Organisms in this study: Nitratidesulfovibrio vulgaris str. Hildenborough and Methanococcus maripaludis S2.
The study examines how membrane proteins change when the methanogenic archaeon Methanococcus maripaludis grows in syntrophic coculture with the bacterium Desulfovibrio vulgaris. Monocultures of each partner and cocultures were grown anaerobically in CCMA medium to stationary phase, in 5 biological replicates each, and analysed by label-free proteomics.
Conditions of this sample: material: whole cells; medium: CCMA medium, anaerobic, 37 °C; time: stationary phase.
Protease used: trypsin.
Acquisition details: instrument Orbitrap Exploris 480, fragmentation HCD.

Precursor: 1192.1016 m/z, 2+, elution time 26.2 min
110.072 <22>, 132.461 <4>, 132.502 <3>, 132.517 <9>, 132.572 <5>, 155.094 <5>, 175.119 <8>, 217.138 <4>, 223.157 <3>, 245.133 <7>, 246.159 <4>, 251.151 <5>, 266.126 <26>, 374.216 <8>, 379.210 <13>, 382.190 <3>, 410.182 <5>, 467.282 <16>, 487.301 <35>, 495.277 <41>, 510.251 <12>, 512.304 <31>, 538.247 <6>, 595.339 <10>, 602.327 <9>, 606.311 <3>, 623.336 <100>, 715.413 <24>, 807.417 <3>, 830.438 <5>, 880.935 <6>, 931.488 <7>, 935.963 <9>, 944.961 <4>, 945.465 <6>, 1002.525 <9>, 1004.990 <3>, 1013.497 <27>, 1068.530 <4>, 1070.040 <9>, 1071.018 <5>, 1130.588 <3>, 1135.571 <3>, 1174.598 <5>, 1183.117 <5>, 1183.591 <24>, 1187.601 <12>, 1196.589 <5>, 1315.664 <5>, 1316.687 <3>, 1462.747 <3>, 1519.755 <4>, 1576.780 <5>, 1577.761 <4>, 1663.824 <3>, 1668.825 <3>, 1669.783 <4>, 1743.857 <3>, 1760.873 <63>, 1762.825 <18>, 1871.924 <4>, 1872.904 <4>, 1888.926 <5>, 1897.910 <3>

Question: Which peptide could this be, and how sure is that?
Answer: IMIHQPSGGFQGQATDIDIQAR
ID confidence: very high

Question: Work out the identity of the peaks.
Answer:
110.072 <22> [H immonium], 132.461 <4> [unassigned], 132.502 <3> [unassigned], 132.517 <9> [unassigned], 132.572 <5> [unassigned], 155.094 <5> [unassigned], 175.119 <8> [y1], 217.138 <4> [a2], 223.157 <3> [IH-CO internal], 245.133 <7> [b2], 246.159 <4> [y2], 251.151 <5> [IH internal], 266.126 <26> [HQ internal], 374.216 <8> [y3], 379.210 <13> [IHQ internal], 382.190 <3> [MIH internal], 410.182 <5> [unassigned], 467.282 <16> [a4], 487.301 <35> [y4], 495.277 <41> [b4], 510.251 <12> [MIHQ internal], 512.304 <31> [unassigned], 538.247 <6> [unassigned], 595.339 <10> [a5], 602.327 <9> [y5], 606.311 <3> [b5-NH3], 623.336 <100> [b5], 715.413 <24> [y6], 807.417 <3> [b7], 830.438 <5> [y7], 880.935 <6> [y17++], 931.488 <7> [y8], 935.963 <9> [y18-H2O++], 944.961 <4> [y18++], 945.465 <6> [y18++ isotope], 1002.525 <9> [y9], 1004.990 <3> [y19-NH3++], 1013.497 <27> [y19++], 1068.530 <4> [b10], 1070.040 <9> [y20++], 1071.018 <5> [unassigned], 1130.588 <3> [y10], 1135.571 <3> [unassigned], 1174.598 <5> [unassigned], 1183.117 <5> [unassigned], 1183.591 <24> [p-NH3++], 1187.601 <12> [y11], 1196.589 <5> [b11], 1315.664 <5> [y12], 1316.687 <3> [unassigned], 1462.747 <3> [y13], 1519.755 <4> [y14], 1576.780 <5> [y15], 1577.761 <4> [unassigned], 1663.824 <3> [y16], 1668.825 <3> [unassigned], 1669.783 <4> [unassigned], 1743.857 <3> [unassigned], 1760.873 <63> [y17], 1762.825 <18> [unassigned], 1871.924 <4> [unassigned], 1872.904 <4> [unassigned], 1888.926 <5> [y18], 1897.910 <3> [unassigned]

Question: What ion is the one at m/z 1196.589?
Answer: The ion b11 gives the peak at m/z 1196.589; it corresponds to the first 11 residues (IMIHQPSGGFQ), charge 1+.